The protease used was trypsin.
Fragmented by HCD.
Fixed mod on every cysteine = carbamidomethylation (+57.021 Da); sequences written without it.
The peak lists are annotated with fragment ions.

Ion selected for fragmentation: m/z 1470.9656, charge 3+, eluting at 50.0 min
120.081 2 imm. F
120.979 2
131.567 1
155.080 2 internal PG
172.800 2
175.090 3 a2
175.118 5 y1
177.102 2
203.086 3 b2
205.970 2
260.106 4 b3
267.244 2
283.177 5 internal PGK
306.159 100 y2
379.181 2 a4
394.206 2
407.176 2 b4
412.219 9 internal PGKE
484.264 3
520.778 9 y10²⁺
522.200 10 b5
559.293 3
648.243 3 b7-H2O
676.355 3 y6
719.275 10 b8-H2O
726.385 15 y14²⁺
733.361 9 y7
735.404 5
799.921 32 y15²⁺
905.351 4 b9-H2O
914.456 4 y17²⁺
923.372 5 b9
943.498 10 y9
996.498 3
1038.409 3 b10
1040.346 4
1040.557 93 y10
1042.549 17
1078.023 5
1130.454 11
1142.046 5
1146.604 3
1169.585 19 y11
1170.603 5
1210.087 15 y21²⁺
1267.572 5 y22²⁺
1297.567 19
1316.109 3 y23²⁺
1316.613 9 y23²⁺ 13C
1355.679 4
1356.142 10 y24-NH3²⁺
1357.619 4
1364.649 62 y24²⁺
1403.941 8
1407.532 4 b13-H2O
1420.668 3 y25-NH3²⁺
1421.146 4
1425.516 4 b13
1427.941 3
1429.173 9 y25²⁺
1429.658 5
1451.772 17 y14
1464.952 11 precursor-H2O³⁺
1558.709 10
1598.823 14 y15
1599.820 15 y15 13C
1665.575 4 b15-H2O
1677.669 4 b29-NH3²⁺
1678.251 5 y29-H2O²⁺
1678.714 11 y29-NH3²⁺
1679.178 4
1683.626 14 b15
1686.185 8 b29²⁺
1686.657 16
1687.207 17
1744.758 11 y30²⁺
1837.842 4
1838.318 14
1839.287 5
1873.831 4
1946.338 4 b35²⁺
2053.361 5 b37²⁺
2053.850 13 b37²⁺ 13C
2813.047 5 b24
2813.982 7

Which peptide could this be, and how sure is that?
MAGFDGSAWDEEEEEPPDHQYYNDFPGKEPPLGGVVDMR (prob. 0.99)

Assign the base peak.
The ion observed at m/z 306.159 is y2. It represents the last 2 residues (MR), charge 1+.

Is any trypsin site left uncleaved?
Uncut after K28; total 1.